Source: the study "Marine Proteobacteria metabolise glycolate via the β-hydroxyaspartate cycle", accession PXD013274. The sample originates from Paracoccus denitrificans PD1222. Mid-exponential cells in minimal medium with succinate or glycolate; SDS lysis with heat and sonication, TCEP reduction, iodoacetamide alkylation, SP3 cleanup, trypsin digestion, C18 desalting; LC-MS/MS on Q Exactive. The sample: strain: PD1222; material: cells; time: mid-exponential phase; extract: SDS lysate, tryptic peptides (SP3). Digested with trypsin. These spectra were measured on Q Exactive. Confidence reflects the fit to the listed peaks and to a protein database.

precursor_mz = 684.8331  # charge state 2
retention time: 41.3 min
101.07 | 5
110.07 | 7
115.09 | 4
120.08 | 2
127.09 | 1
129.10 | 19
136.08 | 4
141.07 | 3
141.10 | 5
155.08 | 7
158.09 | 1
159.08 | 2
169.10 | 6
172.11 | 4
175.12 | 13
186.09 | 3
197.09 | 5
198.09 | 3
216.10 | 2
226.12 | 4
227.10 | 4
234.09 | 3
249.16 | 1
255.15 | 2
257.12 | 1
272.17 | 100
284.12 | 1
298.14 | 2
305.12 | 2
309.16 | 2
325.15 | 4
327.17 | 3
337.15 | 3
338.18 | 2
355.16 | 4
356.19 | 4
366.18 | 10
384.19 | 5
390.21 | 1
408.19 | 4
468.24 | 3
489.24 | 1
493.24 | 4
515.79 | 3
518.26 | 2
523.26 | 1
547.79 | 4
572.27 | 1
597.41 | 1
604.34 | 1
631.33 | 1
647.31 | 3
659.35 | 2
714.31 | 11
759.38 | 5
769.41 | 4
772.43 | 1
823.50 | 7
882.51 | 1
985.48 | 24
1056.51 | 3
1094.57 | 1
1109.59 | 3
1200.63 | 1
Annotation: 175.12 y1, 272.17 y2, 631.33 y5, 759.38 y7, 985.48 y9, 493.24 y9^2+, 1056.51 y10, 159.08 b2, 216.10 b3, 384.19 b5, 158.09 y1-NH3, 255.15 y2-NH3, 141.07 b2-H2O, 198.09 b3-H2O, 366.18 b5-H2O, 356.19 a5, 127.09 int. GP-CO, 141.10 int. PA-CO, 155.08 int. GP, 169.10 int. PA, 226.12 int. GPA, 227.10 int. PE, 284.12 int. PEG, 298.14 int. APE, 327.17 int. TGPA, 355.16 int. APEG, 468.24 int. PEGAI, 523.26 int. PAPEGA
ID: GTGPAPEGAIMDPR
Assignment confidence: near certain
Could also be: -
Modifications: none
Elemental formula: C57H93N17O20S
Monoisotopic mass: 1367.6503 Da
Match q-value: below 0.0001
Species: Paracoccus denitrificans
Precursor neutral mass: 1367.652 Da